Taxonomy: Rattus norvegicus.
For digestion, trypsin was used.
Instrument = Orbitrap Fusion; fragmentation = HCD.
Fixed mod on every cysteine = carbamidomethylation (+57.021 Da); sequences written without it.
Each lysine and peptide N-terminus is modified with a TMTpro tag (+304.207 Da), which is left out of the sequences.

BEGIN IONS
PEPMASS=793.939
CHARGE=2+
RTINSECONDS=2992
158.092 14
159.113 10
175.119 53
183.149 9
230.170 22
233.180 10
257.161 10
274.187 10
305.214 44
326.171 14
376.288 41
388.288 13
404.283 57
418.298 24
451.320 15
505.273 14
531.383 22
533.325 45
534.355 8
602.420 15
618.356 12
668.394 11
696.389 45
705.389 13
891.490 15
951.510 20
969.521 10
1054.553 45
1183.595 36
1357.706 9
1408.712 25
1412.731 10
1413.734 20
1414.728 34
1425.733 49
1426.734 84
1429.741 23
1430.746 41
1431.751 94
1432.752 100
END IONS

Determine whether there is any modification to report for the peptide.
The answer is no.

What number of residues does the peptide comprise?
It contains 12 residues.

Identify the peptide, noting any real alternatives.
VEYVSSLGSSVR [0.99]

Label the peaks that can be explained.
[(175.119, "y1+"), (274.187, "y2+"), (505.273, "y5+"), (618.356, "y6+"), (705.389, "y7+"), (891.490, "y9+"), (1054.553, "y10+"), (1183.595, "y11+"), (404.283, "b1+"), (533.325, "b2+"), (696.389, "b3+"), (969.521, "b6+"), (158.092, "y1-NH3+"), (257.161, "y2-NH3+"), (951.510, "b6-H2O+"), (376.288, "a1+"), (668.394, "a3+"), (305.214, "cleaved tag")]